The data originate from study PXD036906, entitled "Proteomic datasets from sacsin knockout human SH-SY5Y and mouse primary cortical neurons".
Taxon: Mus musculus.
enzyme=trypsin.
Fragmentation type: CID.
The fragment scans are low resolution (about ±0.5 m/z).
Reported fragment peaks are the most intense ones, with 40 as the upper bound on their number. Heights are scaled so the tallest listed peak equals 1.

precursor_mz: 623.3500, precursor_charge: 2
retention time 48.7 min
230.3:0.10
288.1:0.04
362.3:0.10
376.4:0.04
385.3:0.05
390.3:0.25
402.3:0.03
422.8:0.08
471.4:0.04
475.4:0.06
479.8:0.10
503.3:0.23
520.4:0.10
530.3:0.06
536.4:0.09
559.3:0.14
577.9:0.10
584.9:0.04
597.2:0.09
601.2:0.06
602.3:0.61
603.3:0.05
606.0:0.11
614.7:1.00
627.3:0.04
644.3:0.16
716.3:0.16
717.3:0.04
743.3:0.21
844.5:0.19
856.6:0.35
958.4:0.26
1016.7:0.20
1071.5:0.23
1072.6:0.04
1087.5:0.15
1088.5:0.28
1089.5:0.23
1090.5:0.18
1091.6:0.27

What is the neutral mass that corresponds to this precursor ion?
Subtract 1.00728 from the m/z and multiply the result by 2: 1244.685 Da.

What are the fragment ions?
{"288.1": "y2", "362.3": "a1", "385.3": "y3-NH3", "390.3": "b1", "402.3": "y3", "475.4": "a2", "503.3": "b2", "530.3": "y4", "602.3": "b3", "603.3": "b3 13C", "614.7": "prec-H2O++", "627.3": "y5-NH3", "644.3": "y5", "716.3": "b4", "717.3": "b4 13C", "743.3": "y6", "844.5": "b5", "856.6": "y7", "958.4": "b6", "1071.5": "b7", "1072.6": "b7 13C"}

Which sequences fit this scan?
1. [TMT6plex]-C[Carbamidomethyl]LVNQNLR (confidence 0.99)